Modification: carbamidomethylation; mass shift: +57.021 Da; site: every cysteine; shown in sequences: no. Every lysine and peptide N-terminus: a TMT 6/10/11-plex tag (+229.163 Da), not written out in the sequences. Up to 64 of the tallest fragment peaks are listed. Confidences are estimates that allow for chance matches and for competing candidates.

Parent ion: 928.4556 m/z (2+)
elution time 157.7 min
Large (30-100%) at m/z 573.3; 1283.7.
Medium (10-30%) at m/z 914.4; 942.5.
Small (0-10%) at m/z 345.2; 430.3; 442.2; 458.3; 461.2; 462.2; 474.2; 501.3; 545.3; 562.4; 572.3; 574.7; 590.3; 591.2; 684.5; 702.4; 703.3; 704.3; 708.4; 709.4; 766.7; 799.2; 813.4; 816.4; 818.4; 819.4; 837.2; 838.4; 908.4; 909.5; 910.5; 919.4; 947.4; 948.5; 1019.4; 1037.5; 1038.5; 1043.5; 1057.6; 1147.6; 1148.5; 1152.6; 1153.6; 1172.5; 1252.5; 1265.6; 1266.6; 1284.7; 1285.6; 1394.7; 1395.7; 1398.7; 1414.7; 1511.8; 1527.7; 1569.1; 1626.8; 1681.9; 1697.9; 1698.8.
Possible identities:
  DIDPEDEELELGPR (99%)
Modified residues: only the fixed ones; Chemical formula: C76[13C]4H127N18[15N]O31; Bonds covered: 11 of 13; Protein match: Vitamin K-dependent protein C (Proc, P31394); Position in protein: 199-212; Protein's organism: Rattus norvegicus; Order taken from the database: P4-E5, G12-P13
Fragment annotation: 442.2 is y4 | 684.5 is y6 | 813.4 is y7 | 942.5 is y8 | 1057.6 is y9 | 1283.7 is y11 | 1398.7 is y12 | 1511.8 is y13 | 345.2 is b1 | 458.3 is b2 | 573.3 is b3 | 914.4 is b6 | 1043.5 is b7 | 1172.5 is b8 | 1285.6 is b9 | 1414.7 is b10 | 1527.7 is b11 | 1681.9 is b13 | 1265.6 is y11-H2O | 1266.6 is y11-NH3 | 430.3 is a2 | 545.3 is a3 | 1284.7 is y11 M+1

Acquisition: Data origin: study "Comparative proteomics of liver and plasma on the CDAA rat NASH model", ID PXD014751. Organism of origin: Rattus norvegicus. Recorded for this sample: strain: Han Wistar (RjHan:WI); time: 12 weeks on diet; diet: CDAA and CSAA animals mixed in one TMT plex. Digested with trypsin. Spectra were acquired by CID fragmentation; the instrument was Orbitrap Fusion Lumos. Fragment tolerance: 0.5 m/z.